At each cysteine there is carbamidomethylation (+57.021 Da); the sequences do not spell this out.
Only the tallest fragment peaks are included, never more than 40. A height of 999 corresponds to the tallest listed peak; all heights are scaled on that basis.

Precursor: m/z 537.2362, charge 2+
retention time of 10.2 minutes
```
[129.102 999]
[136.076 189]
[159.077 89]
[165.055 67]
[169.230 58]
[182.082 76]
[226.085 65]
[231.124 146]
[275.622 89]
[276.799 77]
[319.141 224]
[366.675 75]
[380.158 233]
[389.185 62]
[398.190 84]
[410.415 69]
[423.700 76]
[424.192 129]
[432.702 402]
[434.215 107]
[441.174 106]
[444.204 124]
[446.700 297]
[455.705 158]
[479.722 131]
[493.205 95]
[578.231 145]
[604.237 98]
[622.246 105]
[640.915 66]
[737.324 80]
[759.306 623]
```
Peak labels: imm Y at 136.076, a2 at 159.077, y1 at 182.082, y2 at 319.141, y6 2+ at 380.158, b4-H2O at 434.215, HESS internal at 441.174, y7 2+ at 444.204, b8 2+ at 446.700, y8 2+ at 479.722, y4 at 493.205, y5-H2O at 604.237, y5 at 622.246, b7-H2O at 737.324, y6 at 759.306
Ranking:
1) DAKHESSHY | 0.99
Mods: none
Monoisotopic mass: 1072.4574 Da
Cleavages seen: 7 of 8
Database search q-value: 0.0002
Taxon: Trichoplusia ni
Neutral mass: 1072.458 Da

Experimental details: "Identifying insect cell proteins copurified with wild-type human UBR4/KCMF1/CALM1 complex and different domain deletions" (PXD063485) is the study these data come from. Organism of origin: Trichoplusia ni. Sample conditions: strain: High Five cells; material: purified recombinant human UBR4/KCMF1/CALM1 complex with copurified insect proteins; extract: HisTrap affinity and size-exclusion purification. Peptides were produced with Asp-N as the protease. Tandem mass spectra were obtained on Orbitrap Exploris 480 by means of HCD fragmentation.